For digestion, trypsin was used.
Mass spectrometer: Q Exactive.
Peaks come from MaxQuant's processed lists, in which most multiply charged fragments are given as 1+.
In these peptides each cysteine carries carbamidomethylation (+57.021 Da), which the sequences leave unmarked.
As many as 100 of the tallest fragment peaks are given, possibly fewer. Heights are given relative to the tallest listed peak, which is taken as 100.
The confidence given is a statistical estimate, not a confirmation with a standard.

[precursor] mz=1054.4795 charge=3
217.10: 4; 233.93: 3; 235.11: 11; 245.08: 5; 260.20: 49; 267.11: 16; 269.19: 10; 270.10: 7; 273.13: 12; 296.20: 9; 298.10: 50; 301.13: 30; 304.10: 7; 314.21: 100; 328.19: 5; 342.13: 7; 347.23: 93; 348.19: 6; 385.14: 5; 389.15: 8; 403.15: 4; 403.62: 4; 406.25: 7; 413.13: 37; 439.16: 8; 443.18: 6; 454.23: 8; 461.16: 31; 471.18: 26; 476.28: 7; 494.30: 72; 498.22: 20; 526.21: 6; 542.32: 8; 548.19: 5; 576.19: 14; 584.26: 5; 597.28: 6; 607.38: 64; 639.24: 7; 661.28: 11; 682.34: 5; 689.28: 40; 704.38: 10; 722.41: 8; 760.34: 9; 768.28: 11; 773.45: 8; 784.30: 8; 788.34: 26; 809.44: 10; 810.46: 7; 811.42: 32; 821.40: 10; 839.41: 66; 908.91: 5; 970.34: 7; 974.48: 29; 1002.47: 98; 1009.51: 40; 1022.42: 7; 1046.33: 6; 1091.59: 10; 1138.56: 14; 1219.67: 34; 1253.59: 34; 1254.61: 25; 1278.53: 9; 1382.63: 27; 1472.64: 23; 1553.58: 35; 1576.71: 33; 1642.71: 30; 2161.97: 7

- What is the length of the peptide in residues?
  It has 27 residues.

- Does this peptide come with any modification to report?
  None to report.

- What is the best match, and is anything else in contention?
  #1 TLVLDCHYPEDEIGHEDEAESDIFSIK (confidence 0.99)

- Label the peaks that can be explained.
  b3 314.21
b8 1002.47
y3 347.23
y4 494.30
b7 839.41
y5 607.38
CH internal 298.10
y2 260.20
y9 1009.51
DCH internal 413.13
y11 1253.59
y14 1576.71
a7 811.42
HY internal 301.13
b14 1642.71
a8 974.48
y12 1382.63
b12 1472.64
HE internal 267.11
y10 1138.56
HY-CO internal 273.13
FS internal 235.11
y7 809.44
b7-H2O 821.40
b3-H2O 296.20
y13(2+) 760.34
b5 542.32
y6 722.41
GHED internal 439.16
y4-H2O 476.28
PED internal 342.13
CH-CO internal 270.10
LDCH internal 526.21
IFS internal 348.19
PEDEI internal 584.26
ED internal 245.08
VLD internal 328.19
FS-H2O internal 217.10
AESD internal 403.15

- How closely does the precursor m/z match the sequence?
  Computed m/z 1054.4800, giving -0.5 ppm error.

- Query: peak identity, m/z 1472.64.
  m/z 1472.64: b12, the first 12 residues (TLVLDCHYPEDE), charge 1+.

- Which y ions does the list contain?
  y2, y3, y4, y5, y6, y7, y9, y10, y11, y12, y13 and y14.